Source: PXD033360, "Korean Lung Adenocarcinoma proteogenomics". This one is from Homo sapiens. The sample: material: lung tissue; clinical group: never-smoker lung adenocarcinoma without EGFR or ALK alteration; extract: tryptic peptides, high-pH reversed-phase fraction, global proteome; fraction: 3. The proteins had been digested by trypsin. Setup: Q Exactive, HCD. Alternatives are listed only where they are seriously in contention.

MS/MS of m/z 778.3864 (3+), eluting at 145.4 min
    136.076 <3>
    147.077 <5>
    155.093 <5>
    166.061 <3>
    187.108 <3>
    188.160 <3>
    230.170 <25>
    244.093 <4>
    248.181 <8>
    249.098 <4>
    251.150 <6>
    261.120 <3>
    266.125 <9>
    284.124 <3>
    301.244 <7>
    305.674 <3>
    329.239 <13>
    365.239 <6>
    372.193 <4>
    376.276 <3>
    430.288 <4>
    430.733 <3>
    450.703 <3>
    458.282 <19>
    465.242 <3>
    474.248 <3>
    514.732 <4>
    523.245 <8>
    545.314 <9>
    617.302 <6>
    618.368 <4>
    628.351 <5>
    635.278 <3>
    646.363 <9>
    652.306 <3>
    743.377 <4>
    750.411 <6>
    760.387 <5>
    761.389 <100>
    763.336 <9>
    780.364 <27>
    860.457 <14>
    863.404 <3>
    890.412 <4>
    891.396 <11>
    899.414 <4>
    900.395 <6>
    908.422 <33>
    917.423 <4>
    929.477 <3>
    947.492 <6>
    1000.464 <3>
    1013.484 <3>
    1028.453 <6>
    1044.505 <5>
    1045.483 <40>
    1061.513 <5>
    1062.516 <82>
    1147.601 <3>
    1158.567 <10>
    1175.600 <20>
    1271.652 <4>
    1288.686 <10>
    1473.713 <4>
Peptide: (+229.16)-VESTDVSDLLHQYREANQ, 90%
Mods: a TMT 6/10/11-plex tag on the N-terminus | Formula: C96[13C]4H158N27[15N]O36 | Matched intensity: 85% | Cleavages seen: 15 of 17 | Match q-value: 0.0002 | Source protein: Proteasome subunit beta type-8 (PSMB8, P28062) | Protein positions: 259-276 | Precursor neutral mass: 2332.137 Da
Peak labels:
m/z 147.08: y1+
m/z 261.12: y2+
m/z 617.30: y5+
m/z 780.36: y6+
m/z 908.42: y7+
m/z 1045.48: y8+
m/z 523.25: y8++
m/z 1158.57: y9+
m/z 1271.65: y10+
m/z 1473.71: y12+
m/z 329.24: b1+
m/z 458.28: b2+
m/z 545.31: b3+
m/z 646.36: b4+
m/z 761.39: b5+
m/z 860.46: b6+
m/z 947.49: b7+
m/z 1062.52: b8+
m/z 1175.60: b9+
m/z 1288.69: b10+
m/z 244.09: y2-NH3+
m/z 763.34: y6-NH3+
m/z 890.41: y7-H2O+
m/z 891.40: y7-NH3+
m/z 1028.45: y8-NH3+
m/z 514.73: y8-NH3++
m/z 628.35: b4-H2O+
m/z 743.38: b5-H2O+
m/z 929.48: b7-H2O+
m/z 1044.51: b8-H2O+
m/z 301.24: a1+
m/z 430.29: a2+
m/z 618.37: a4+
m/z 1147.60: a9+
m/z 187.11: int(VS)
m/z 251.15: int(LH)
m/z 266.13: int(HQ)
m/z 136.08: imm(Y)
m/z 230.17: cleaved tag